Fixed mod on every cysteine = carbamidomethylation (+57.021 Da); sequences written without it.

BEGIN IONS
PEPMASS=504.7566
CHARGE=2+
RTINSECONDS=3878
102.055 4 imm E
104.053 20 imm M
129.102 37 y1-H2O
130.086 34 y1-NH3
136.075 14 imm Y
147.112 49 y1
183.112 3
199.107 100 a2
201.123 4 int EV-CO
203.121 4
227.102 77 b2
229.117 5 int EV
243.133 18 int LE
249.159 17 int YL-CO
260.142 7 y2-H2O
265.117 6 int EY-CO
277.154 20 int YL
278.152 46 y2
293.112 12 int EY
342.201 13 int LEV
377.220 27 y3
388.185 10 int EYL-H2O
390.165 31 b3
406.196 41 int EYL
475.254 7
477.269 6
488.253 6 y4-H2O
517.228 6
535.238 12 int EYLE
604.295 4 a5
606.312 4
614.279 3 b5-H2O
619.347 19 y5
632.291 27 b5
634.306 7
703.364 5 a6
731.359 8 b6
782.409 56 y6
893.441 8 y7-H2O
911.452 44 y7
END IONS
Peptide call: PEYLEVMK, 0.99
Calculated mass: 1007.4998 Da | Precursor mass error: -1.1 ppm | Intensity explained: 96% | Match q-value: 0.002 | From protein: Lipocalin/cytosolic fatty-acid binding domain-containing protein (LOC100050100, A0A9L0RPN5) | Location: 53-60 | Organism: Equus caballus | Measured neutral mass: 1007.499 Da | Cleavage: one end was not made by the enzyme | Residues whose order the peaks leave open: L4-E5

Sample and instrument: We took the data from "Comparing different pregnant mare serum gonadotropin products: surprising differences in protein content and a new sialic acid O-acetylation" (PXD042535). Organism of origin: Equus caballus. The study compares the protein composition and the site-specific N-glycosylation of four commercial pregnant mare serum gonadotropin (equine chorionic gonadotropin) products by proteomics. Each product is one run, analysed for protein identification and glycopeptides. 50 µg of each product digested by modified FASP (3K MWCO filter, DTT reduction, iodoacetamide alkylation) with trypsin or GluC for 16 h, C18 ZipTip desalting; LC-MS/MS on Q Exactive. Sample details: material: pregnant mare serum gonadotropin product; product: company D. Protein digestion was performed with trypsin. Instrument of acquisition: Q Exactive.